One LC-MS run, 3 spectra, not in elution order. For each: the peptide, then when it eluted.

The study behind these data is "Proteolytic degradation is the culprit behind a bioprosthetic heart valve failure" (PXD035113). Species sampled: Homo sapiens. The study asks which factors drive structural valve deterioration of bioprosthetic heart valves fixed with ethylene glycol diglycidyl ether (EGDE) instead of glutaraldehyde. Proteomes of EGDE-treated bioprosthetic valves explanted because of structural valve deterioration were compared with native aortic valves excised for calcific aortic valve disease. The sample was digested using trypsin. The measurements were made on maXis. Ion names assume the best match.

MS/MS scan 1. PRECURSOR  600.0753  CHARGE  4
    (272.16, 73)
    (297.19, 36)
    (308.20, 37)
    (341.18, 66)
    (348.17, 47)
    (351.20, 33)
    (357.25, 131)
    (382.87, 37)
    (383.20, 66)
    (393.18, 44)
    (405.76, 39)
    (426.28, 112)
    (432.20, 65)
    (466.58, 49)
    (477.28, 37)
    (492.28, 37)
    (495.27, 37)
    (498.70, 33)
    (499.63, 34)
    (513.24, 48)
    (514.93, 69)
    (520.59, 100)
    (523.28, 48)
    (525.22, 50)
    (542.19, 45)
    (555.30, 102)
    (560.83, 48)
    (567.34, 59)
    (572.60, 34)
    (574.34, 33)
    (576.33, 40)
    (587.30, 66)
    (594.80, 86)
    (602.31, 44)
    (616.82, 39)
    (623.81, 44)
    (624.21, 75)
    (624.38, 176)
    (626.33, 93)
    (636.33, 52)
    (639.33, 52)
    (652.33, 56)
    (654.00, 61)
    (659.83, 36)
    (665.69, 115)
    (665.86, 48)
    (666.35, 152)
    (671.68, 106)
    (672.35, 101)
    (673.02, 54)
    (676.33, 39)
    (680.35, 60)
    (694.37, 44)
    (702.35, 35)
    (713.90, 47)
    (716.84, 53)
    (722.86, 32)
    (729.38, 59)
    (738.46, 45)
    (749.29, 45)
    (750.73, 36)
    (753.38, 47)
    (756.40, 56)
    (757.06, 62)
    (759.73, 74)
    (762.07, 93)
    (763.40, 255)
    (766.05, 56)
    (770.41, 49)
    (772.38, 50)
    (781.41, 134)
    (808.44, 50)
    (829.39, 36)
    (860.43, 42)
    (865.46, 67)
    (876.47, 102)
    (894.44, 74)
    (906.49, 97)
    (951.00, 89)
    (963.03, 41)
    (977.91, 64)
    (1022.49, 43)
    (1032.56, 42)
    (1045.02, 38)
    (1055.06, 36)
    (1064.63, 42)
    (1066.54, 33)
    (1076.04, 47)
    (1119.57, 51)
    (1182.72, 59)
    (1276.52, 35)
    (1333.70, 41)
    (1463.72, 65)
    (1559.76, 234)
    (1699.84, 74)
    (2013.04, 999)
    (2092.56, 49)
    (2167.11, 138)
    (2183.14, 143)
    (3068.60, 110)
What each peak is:
- 272.16: b_3
- 297.19: b_6-17(2+)
- 341.18: internal PKD
- 513.24: y_4
- 520.59: y_13(3+)
- 616.82: y_10(2+)
- 626.33: y_5
- 639.33: y_16(3+)
- 671.68: y_17(3+)
- 722.86: y_12-18(2+)
- 762.07: y_20(3+)
- 763.40: y_6
- 876.47: y_7
- 894.44: y_15(2+)
- 1055.06: y_18-17(2+)
- 1119.57: y_9
- 1333.70: y_11
- 1559.76: y_13
- 2013.04: y_17
- 2183.14: y_19
Likeliest peptide: LTGIPKDLPETLNELHLDHNK
How sure: 0.99
RT: 30.8 min

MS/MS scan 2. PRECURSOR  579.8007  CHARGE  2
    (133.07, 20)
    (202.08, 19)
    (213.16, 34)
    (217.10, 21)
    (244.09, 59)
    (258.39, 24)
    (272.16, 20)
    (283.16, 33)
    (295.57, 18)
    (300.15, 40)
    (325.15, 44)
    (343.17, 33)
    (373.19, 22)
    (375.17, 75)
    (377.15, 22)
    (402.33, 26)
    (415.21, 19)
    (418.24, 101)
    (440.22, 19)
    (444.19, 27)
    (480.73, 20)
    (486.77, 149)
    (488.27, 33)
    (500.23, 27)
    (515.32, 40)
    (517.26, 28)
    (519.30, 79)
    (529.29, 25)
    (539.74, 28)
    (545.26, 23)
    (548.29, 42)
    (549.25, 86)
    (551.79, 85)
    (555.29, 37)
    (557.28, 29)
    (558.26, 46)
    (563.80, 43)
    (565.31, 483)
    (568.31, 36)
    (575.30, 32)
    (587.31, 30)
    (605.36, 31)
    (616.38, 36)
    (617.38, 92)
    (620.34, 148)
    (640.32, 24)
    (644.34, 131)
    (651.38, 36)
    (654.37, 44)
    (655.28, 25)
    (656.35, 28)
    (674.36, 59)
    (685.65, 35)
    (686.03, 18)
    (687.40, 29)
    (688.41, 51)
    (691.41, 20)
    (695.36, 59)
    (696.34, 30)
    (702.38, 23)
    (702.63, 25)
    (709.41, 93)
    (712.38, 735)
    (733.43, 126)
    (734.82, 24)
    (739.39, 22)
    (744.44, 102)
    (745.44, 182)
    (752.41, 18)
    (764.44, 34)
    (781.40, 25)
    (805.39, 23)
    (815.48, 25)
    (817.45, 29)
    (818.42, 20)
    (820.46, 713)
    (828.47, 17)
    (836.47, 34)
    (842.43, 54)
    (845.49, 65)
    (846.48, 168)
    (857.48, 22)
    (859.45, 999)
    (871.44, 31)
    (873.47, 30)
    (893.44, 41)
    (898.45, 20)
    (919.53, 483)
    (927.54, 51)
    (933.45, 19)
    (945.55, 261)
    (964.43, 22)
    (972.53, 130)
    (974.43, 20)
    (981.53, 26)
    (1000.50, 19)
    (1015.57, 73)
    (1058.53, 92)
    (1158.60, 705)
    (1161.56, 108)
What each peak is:
- 272.16: a_3
- 283.16: y_4(2+)
- 300.15: b_3
- 418.24: y_3
- 486.77: y_7(2+)
- 548.29: y_4-17
- 565.31: y_4
- 695.36: y_5-17
- 712.38: y_5
- 842.43: y_6-17
- 859.45: y_6
- 972.53: y_7
- 1158.60: precursor
Likeliest peptide: GEIFFFKDR
How sure: 0.98
RT: 25.9 min

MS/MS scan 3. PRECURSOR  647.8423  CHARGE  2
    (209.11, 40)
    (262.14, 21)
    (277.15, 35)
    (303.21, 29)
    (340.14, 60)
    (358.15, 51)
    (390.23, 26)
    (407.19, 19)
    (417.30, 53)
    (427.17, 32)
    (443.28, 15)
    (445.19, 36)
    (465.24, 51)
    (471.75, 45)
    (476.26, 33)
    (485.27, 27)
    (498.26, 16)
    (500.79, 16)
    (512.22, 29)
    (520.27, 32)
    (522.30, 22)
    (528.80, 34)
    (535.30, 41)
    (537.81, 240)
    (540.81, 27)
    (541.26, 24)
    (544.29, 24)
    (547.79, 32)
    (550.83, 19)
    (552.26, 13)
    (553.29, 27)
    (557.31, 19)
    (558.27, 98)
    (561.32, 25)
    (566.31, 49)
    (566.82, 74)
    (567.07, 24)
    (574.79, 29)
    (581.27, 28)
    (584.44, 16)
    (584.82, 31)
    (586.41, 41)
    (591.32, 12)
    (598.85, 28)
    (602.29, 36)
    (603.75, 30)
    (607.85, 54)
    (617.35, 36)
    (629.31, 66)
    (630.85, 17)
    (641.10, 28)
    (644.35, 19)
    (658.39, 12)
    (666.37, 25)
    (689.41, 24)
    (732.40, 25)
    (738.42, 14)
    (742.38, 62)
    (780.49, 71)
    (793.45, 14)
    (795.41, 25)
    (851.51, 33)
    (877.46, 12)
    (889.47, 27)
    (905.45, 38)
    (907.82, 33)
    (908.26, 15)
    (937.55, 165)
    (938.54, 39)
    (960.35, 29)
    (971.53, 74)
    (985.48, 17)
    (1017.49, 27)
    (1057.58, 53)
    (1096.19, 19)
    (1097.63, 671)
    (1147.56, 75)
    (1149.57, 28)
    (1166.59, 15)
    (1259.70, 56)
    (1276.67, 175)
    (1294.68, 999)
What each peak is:
- 262.14: y_2
- 340.14: b_3-18
- 358.15: b_3
- 390.23: y_3
- 407.19: internal YKD
- 427.17: b_4-18
- 445.19: b_4
- 520.27: internal LYKD
- 528.80: y_9-18(2+)
- 535.30: y_4-18
- 537.81: y_9(2+)
- 553.29: y_4
- 557.31: y_10-18(2+)
- 558.27: b_5
- 566.31: y_10(2+)
- 574.79: b_10(2+)
- 629.31: b_6
- 666.37: y_5
- 742.38: b_7
- 877.46: a_8
- 905.45: b_8
- 937.55: y_8
- 1057.58: y_9-17
- 1294.68: precursor
Likeliest peptide: YGHSLALYKDK
How sure: 0.99
RT: 11.7 min